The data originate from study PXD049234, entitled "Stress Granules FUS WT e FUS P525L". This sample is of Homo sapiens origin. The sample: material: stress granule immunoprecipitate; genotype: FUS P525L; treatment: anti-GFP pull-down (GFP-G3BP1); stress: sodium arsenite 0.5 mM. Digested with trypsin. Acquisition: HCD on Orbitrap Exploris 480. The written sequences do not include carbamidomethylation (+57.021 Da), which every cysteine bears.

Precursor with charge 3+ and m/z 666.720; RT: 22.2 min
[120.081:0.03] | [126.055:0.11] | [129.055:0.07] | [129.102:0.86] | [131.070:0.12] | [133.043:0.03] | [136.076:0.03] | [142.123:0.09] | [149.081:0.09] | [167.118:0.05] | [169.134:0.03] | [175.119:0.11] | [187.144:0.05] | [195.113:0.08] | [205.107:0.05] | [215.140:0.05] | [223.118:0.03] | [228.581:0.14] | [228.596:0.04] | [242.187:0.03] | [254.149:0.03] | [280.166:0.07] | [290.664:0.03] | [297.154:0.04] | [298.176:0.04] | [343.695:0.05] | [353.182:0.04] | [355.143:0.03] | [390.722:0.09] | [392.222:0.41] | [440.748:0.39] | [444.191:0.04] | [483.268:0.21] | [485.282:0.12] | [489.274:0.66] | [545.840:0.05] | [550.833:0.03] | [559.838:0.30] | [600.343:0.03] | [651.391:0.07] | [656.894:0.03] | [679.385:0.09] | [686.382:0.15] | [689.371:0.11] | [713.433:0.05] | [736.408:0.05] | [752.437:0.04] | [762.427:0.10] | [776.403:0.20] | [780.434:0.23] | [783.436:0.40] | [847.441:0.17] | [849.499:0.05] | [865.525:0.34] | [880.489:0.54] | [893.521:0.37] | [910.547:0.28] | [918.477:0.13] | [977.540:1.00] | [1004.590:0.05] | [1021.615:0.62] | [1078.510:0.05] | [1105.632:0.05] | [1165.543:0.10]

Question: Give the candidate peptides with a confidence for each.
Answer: RTPQPVTIKPPPPEVVSR [99%]

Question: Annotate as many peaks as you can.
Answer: y(1) 175.119, y(6) 686.382, y(6)++ 343.695, y(7) 783.436, y(7)++ 392.222, y(8) 880.489, y(8)++ 440.748, y(9) 977.540, y(9)++ 489.274, y(10) 1105.632, b(4) 483.268, b(5)++ 290.664, b(6) 679.385, b(7) 780.434, b(7)++ 390.722, b(8) 893.521, b(9) 1021.615, b(10)++ 559.838, b(12)++ 656.894, b(7)-H2O 762.427, b(9)-NH3 1004.590, b(10)-H2O++ 550.833, a(6) 651.391, a(7) 752.437, a(8) 865.525, internal PP-CO 167.118, internal TI-CO 187.144, internal PP 195.113, internal TI 215.140, internal IK 242.187, internal PVT-H2O 280.166, internal PVT 298.176

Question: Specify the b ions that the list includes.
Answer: b4, b5, b6, b7, b8, b9, b10 and b12.

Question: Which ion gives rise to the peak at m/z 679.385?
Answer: The peak at m/z 679.385 comes from b(6), that is, the first 6 residues (RTPQPV), charge 1+.